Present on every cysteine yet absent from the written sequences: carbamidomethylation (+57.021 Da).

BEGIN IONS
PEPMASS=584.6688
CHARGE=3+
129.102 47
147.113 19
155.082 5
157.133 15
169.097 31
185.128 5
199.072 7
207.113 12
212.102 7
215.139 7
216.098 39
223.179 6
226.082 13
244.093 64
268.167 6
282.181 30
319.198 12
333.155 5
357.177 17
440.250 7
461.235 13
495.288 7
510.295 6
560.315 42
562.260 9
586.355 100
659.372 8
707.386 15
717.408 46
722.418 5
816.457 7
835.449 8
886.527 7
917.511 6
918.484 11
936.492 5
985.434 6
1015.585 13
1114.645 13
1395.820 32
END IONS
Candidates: {"NELPAIVEKVVVANEK": 0.99}
Calculated monoisotopic mass: 1750.9829 Da | Backbone bonds with an ion: 8 of 15 | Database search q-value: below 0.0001 | Protein: RNA-binding protein (NVIE_028470, A0A060HUK8) | Taxon: Nitrososphaera viennensis
Annotation: b2 at 244.093, y1-H2O at 129.102, a2 at 216.098, y13 at 1395.820, int LPA at 282.181, y1 at 147.113, b3 at 357.177, b2-H2O at 226.082, y10 at 1114.645, y9 at 1015.585, y4 at 461.235, y6 at 659.372, y8 at 886.527, int PAIVE at 510.295

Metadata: The biological source of the sample is Nitrososphaera viennensis EN76. The protease here was trypsin. MS instrument: Q Exactive Plus. The peak lists were processed by MaxQuant, which moves fragments of known charge to their 1+ m/z.